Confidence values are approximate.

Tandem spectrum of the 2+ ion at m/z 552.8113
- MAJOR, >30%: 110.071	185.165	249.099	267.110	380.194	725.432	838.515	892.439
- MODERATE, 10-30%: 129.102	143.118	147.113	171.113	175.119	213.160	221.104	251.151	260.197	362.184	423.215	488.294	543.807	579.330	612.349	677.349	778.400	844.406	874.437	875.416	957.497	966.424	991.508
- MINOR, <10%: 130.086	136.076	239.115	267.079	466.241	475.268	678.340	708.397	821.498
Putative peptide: EHLLTNHLK
Match probability: 99%
Runners-up: n/a
Modified residues: none; Calculated monoisotopic mass: 1103.6087 Da; Mass error: -0.6 ppm; Explained intensity: 54%; Backbone bonds with an ion: 6 of 8; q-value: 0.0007; Protein: RNA-binding protein RO60 (RO60, P10155); Position in protein: 256-264; Species: Homo sapiens; Order not fixed by the main ion series: T5-H7
Ion assignments:
b2+: 267.110
y7+: 838.515
b2-H2O+: 249.099
y6+: 725.432
imm(H): 110.071
b3+: 380.194
y1-H2O+: 129.102
y5+: 612.349
y1+: 147.113
parent-H2O++: 543.807
b3-H2O+: 362.184
y8++: 488.294
internal-HL: 251.151
b7++: 423.215
y2+: 260.197
a2+: 239.115
b4-H2O+: 475.268
y7-NH3+: 821.498
y1-NH3+: 130.086
internal-LTNH: 466.241

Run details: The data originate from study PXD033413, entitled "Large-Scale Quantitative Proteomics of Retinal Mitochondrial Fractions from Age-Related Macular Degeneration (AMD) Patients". The biological material was derived from Homo sapiens. Conditions of this sample: material: retinal pigment epithelium, organelle-enriched fraction; clinical group: early AMD (Minnesota Grading System stage 2). Proteins were digested with trypsin. The mass spectrometer used for acquisition was Orbitrap Fusion Lumos.